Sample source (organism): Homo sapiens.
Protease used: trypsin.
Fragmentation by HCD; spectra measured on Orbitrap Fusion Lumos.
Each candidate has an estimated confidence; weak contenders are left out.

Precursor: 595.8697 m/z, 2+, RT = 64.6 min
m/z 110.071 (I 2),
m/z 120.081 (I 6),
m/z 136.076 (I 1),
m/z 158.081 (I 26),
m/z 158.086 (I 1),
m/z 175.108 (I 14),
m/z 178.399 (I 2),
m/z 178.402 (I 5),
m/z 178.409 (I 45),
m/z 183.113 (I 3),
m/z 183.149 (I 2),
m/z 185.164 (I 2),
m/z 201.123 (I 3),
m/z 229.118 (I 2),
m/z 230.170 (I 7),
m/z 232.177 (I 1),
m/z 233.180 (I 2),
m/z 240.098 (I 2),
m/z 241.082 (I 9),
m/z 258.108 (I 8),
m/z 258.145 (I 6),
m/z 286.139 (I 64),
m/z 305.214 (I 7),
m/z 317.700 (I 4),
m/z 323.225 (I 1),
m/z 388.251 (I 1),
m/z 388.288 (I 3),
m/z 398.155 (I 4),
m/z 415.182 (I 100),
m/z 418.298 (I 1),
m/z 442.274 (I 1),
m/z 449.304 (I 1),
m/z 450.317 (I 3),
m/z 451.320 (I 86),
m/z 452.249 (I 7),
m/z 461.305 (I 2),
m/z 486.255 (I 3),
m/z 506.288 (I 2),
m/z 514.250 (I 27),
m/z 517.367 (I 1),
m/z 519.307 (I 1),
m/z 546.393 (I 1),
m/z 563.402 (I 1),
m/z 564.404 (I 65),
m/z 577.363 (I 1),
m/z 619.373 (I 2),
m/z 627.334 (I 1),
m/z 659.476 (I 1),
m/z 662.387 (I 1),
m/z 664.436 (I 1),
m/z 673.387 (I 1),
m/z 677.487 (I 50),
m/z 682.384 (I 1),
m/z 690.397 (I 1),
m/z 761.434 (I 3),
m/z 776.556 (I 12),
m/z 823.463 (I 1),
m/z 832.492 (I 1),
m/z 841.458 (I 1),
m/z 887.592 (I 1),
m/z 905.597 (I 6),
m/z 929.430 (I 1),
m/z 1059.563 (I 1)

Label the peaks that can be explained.
451.320	y1
564.404	y2
677.487	y3
776.556	y4
905.597	y5
286.139	b3
415.182	b4
514.250	b5
627.334	b6
546.393	y2-H2O
659.476	y3-H2O
887.592	y5-H2O
258.145	a3
486.255	a5
201.123	int(VE-CO)
229.118	int(VE)
305.214	tag ion

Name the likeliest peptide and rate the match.
DAVEVLIK(+304.21)
Est. probability: 0.99
Other possibilities: nothing close

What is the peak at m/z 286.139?
For m/z 286.139, the assignment is b3: the first 3 residues (DAV), charge 1+.

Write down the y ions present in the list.
y1, y2, y3, y4 and y5.